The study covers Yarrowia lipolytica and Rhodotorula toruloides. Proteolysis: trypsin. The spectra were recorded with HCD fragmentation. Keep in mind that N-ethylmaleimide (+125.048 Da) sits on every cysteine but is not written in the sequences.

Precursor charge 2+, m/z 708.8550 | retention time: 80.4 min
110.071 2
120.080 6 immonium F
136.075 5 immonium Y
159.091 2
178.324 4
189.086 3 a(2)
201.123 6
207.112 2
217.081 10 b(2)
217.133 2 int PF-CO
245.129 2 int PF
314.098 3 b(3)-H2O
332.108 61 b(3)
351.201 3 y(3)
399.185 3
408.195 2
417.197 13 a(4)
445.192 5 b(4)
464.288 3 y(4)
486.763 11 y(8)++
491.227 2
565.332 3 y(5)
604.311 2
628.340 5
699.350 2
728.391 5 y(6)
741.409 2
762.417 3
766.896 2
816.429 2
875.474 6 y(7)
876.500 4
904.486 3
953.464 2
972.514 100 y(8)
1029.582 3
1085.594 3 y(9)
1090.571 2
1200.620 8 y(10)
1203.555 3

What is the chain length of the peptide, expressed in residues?
Residues: 12.

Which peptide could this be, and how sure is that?
TDDIPFYTIGFK
Certainty: secure, 99%

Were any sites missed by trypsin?
No missed sites.